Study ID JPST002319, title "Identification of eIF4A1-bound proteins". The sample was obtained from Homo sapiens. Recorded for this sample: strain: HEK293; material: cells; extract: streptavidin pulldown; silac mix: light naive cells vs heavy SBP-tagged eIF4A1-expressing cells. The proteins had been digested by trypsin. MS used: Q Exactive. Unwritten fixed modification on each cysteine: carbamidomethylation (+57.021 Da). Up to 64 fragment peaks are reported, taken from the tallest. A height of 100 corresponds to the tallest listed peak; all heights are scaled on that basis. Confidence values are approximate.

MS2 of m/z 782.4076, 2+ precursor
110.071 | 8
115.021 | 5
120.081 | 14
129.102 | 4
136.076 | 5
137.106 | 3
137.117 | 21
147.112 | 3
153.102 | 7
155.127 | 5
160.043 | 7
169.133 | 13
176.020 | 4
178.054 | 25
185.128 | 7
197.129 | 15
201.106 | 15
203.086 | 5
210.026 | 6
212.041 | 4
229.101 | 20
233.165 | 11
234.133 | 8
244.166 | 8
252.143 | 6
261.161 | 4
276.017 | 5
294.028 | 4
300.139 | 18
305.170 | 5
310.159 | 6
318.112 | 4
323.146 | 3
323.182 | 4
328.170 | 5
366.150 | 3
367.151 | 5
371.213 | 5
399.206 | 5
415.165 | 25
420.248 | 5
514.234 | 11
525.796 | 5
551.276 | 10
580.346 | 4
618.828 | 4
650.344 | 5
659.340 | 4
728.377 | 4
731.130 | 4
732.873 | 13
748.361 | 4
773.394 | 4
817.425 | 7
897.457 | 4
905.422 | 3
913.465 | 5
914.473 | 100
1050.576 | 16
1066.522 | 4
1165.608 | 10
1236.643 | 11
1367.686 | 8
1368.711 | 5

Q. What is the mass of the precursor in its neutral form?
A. In daltons, 1562.801, from (m/z − 1.00728) × 2.

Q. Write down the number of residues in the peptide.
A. 14 residues.

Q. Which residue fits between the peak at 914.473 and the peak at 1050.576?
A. A difference of 136.103 is observed; it matches lysine (K) with a heavy SILAC label, residue mass 136.109.

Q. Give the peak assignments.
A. 185.13 is y1, 817.43 is y7, 914.47 is y8, 1050.58 is y9, 525.80 is y9^2, 1165.61 is y10, 1236.64 is y11, 618.83 is y11^2, 1367.69 is y12, 732.87 is y13^2, 197.13 is b2, 328.17 is b3, 399.21 is b4, 514.23 is b5, 650.34 is b6, 897.46 is y8-NH3, 310.16 is b3-H2O, 551.28 is b11-NH3^2, 169.13 is a2, 371.21 is a4, 773.39 is p-H2O^2, 201.11 is int. PM-CO, 203.09 is int. MA, 229.10 is int. PM, 252.14 is int. DK(+8), 300.14 is int. PMA, 318.11 is int. MAD, 323.18 is int. ADK(+8), 415.17 is int. PMAD, 120.08 is immonium F

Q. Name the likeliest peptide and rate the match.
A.
1. VPMADK(+8)PGNTVNFR(+10), 0.99

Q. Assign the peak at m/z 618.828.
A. The peak at m/z 618.828 comes from y11^2, that is, the last 11 residues (ADKPGNTVNFR), charge 2+.